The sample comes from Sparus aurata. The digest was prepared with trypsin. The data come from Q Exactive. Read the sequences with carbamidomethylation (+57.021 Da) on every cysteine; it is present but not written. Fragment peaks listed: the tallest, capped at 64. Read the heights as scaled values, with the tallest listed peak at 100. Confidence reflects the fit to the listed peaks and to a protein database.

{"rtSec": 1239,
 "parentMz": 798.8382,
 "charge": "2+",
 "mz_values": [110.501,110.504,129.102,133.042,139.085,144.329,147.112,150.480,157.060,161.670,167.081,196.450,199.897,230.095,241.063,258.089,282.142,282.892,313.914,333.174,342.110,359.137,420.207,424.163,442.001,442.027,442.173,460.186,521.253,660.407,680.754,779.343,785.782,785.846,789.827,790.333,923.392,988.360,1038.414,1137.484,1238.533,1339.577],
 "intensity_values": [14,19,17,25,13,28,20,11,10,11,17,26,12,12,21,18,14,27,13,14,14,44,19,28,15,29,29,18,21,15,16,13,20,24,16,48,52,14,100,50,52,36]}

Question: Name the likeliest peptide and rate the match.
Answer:
1) CPTTVDGSEETSGEK | 99%

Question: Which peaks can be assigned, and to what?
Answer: 1038.41 y10; 1238.53 y12; 923.39 y9; 1137.48 y11; 359.14 b3; 1339.58 y13; 442.17 b4-H2O; 133.04 a1; 521.25 y5; 147.11 y1; 420.21 y4; 460.19 b4; 258.09 b2; 129.10 y1-H2O; 789.83 precursor-H2O(2+); 333.17 y3; 779.34 y7; 230.10 a2

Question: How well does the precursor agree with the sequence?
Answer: -0.2 ppm, based on a calculated m/z of 798.8383.

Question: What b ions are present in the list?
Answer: b2, b3 and b4.